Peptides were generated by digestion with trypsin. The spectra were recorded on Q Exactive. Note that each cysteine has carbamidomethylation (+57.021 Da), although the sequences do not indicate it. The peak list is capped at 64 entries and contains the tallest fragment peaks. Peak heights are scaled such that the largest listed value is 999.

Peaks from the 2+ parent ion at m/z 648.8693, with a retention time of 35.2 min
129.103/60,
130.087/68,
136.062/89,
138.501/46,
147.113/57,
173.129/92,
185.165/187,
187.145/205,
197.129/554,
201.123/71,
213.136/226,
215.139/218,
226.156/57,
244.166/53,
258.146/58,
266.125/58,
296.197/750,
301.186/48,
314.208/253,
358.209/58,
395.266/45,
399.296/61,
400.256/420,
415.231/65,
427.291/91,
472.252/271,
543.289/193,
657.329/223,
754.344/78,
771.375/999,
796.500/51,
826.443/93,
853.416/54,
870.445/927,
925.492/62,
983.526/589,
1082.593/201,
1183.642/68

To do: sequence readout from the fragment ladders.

Charge 2+ and m/z 648.8693 put the neutral mass of the precursor at 1295.724 Da.

y ions in order from the C-terminus, measured from water plus a proton (19.018):
y1 147.113: +128.095 = K
y2 244.166: +97.053 = P
y3 301.186: +57.020 = G
y4 358.209: +57.023 = G
y5 415.231: +57.022 = G
y6 472.252: +57.021 = G
y7 543.289: +71.037 = A
y8 657.329: +114.040 = N
y9 771.375: +114.046 = N
y10 870.445: +99.070 = V
y11 983.526: +113.081 = L/I
y12 1082.593: +99.067 = V
y13 1183.642: +101.049 = T
From the last y ion up to MH+: 113.09 = L/I

The b-ion series, read from the N-terminus, with a start of 1.007 (one proton):
b2 215.139: +214.132 = tentatively L/I + T, order unknown
b3 314.208: +99.069 = V
b4 427.291: +113.083 = L/I

The peptide ITVLVNNAGGGGPK is the match, with a theoretical mass of 1295.720 Da. Note that the steps do not separate L from I.

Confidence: high, 99%
Ion assignments:
771.375  y9
870.445  y10
296.197  b3-H2O
983.526  y11
197.129  b2-H2O
472.252  y6
314.208  b3
657.329  y8
215.139  b2
187.145  a2
1082.593  y12
543.289  y7
173.129  int. TV-CO
427.291  b4
754.344  y9-NH3
201.123  int. TV
130.087  y1-NH3
1183.642  y13
415.231  y5
399.296  a4
129.103  y1-H2O
358.209  y4
226.156  y2-H2O
147.113  y1
853.416  y10-NH3
244.166  y2
301.186  y3